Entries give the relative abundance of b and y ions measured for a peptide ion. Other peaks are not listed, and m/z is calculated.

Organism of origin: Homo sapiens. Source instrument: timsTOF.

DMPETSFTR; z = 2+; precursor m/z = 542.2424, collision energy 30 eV
(423.235,11) <y3>
(473.170,21) <b4>
(510.267,18) <y4>
(611.315,66) <y5>
(740.357,26) <y6>
(837.410,100) <y7>

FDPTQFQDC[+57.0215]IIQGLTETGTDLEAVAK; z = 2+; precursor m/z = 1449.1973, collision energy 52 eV
(517.298,54) <y5>
(736.330,43) <b6>
(864.389,100) <b7>
(979.416,47) <b8>
(1004.526,41) <y10>
(1234.616,33) <y12>
(1252.530,32) <b10>
(1404.722,35) <y14>
(1493.673,33) <b12>

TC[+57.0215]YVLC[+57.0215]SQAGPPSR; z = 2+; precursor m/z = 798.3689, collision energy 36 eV
(359.204,76) <y3>
(799.406,100) <y8>
(959.436,45) <y9>
(1072.520,32) <y10>
(1237.534,71) <b11>
(1421.619,76) <b13>

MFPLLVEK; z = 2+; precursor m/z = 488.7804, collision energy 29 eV
(276.155,35) <y2>
(279.116,34) <b2>
(375.224,20) <y3>
(488.308,30) <y4>
(601.392,31) <y5>
(602.337,18) <b5>
(698.445,100) <y6>
(830.448,17) <b7>
(845.513,27) <y7>

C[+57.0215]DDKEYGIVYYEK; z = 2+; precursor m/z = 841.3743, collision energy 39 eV
(391.092,51) <b3>
(439.219,51) <y3>
(519.187,100) <b4>
(602.282,89) <y4>
(811.293,91) <b6>
(871.456,59) <y7>
(1034.519,51) <y8>
(1163.562,32) <y9>

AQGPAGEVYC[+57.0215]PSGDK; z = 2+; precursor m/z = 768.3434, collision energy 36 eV
(425.214,44) <b5>
(503.246,100) <y5>
(611.278,40) <b7>
(663.277,99) <y6>
(826.340,74) <y7>
(1279.562,41) <y12>
(1336.584,45) <y13>

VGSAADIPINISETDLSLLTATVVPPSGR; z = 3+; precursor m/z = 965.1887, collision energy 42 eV
(244.129,7) <b3>
(386.203,4) <b5>
(416.225,3) <y4>
(501.230,17) <b6>
(513.278,100) <y5>
(612.346,41) <y6>
(614.314,41) <b7>
(711.367,2) <b8>
(711.415,24) <y7>
(812.462,12) <y8>
(824.451,4) <b9>
(878.478,3) <y17++>
(883.500,12) <y9>
(938.494,7) <b10>
(984.547,11) <y10>
(1035.557,5) <y20++>
(1051.578,6) <b11>
(1092.099,3) <y21++>
(1097.631,16) <y11>
(1138.610,5) <b12>
(1140.626,5) <y22++>
(1197.168,3) <y23++>
(1210.715,3) <y12>
(1267.653,5) <b13>
(1297.747,5) <y13>
(1368.701,3) <b14>
(1397.745,3) <y28++>
(1410.832,4) <y14>
(1483.728,4) <b15>
(1596.812,3) <b16>
(1683.844,2) <b17>

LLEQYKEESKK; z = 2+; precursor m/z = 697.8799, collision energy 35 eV
(227.175,23) <b2>
(275.208,29) <y2>
(356.218,41) <b3>
(362.240,23) <y3>
(484.277,51) <b4>
(491.282,73) <y4>
(620.325,74) <y5>
(647.340,33) <b5>
(748.420,100) <y6>
(775.435,14) <b6>
(904.477,15) <b7>
(911.483,90) <y7>
(1033.520,45) <b8>
(1039.542,43) <y8>
(1120.552,13) <b9>
(1168.584,73) <y9>
(1248.647,26) <b10>
(1281.668,10) <y10>

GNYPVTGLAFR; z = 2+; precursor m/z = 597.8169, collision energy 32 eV
(322.187,28) <y2>
(335.135,28) <b3>
(393.224,17) <y3>
(432.188,16) <b4>
(506.309,22) <y4>
(531.256,7) <b5>
(563.330,43) <y5>
(664.378,70) <y6>
(689.325,33) <b7>
(763.446,70) <y7>
(860.499,100) <y8>
(1020.515,7) <b10>
(1023.562,14) <y9>

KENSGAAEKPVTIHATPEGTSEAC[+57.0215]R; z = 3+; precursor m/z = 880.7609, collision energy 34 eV
(658.288,100) <y12++>
(731.886,66) <b14++>
(767.405,57) <b15++>
(787.358,42) <b8>
(817.928,73) <b16++>
(863.415,47) <y16++>
(1006.426,66) <y9>
(1027.502,51) <y19++>
(1107.474,29) <y10>
(1111.574,18) <b11>
(1256.590,49) <y24++>

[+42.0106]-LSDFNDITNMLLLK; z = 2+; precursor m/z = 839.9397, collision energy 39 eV
(260.197,34) <y2>
(358.161,100) <b3>
(373.281,54) <y3>
(486.365,30) <y4>
(505.229,38) <b4>
(617.405,36) <y5>
(619.272,31) <b5>
(731.448,24) <y6>
(734.299,75) <b6>
(832.496,61) <y7>
(847.383,45) <b7>
(945.580,77) <y8>
(948.431,36) <b8>
(1060.607,30) <y9>
(1062.474,23) <b9>
(1174.650,32) <y10>
(1193.514,27) <b10>
(1306.598,35) <b11>
(1321.718,19) <y11>
(1419.682,24) <b12>
(1436.745,26) <y12>
(1523.777,14) <y13>

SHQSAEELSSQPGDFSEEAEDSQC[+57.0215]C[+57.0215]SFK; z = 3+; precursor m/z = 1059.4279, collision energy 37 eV
(381.213,100) <y3>
(640.269,28) <b6>
(641.289,72) <b12++>
(669.800,81) <b13++>
(701.275,75) <y5>
(769.311,46) <b7>
(829.333,19) <y6>
(882.395,41) <b8>
(969.427,30) <b9>
(973.406,92) <b18++>
(996.883,78) <y17++>
(1008.924,64) <b19++>
(1031.392,25) <y8>
(1060.912,67) <y18++>
(1073.446,24) <b20++>
(1104.428,49) <y19++>
(1130.959,33) <b21++>
(1147.944,87) <y20++>
(1184.518,37) <b11>
(1231.472,29) <y10>
(1360.514,28) <y11>
(1398.535,50) <b25++>
(1489.557,61) <y12>
(1576.589,40) <y13>

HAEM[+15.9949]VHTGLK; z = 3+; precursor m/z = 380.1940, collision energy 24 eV
(209.103,60) <b2>
(243.094,100) <b4++>
(278.166,74) <y5++>
(317.218,88) <y3>
(338.146,87) <b3>
(361.158,82) <b6++>
(411.682,51) <b7++>
(418.266,71) <y4>
(440.193,65) <b8++>
(465.739,54) <y8++>
(485.181,36) <b4>
(496.735,88) <b9++>
(555.325,33) <y5>
(584.250,55) <b5>
(654.393,63) <y6>